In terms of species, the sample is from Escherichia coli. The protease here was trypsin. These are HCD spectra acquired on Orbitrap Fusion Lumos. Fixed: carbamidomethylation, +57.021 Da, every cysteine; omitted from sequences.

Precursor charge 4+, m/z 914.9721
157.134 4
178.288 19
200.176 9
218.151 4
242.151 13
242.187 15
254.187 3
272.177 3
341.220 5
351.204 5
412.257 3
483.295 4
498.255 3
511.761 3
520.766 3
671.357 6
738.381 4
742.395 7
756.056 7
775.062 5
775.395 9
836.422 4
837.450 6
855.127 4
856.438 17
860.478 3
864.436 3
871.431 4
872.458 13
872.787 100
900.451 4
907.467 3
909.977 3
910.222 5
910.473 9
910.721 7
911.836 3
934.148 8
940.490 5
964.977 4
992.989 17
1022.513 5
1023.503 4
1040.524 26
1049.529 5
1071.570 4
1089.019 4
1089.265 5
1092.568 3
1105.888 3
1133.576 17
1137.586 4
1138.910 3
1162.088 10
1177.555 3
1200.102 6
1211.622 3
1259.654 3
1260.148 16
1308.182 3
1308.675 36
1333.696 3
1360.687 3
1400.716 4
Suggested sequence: LQVAAGMANPSPPVGPALGQQGVNIM(+15.99)E(+14.02)FCK(+14.02)AFNAK (0.30)
Observed mass: 3655.859 Da
Labelled peaks: 218.151 -> y2, 242.151 -> b2, 341.220 -> b3, 351.204 -> internal PPVG, 412.257 -> b4, 483.295 -> b5, 671.357 -> b7, 742.395 -> b8, 775.395 -> y21+++, 856.438 -> b9, 910.473 -> prec-H2O++++, 910.721 -> prec-NH3++++, 964.977 -> y16++, 1022.513 -> b11-H2O, 1023.503 -> b11-NH3, 1040.524 -> b11, 1137.586 -> b12, 1333.696 -> b14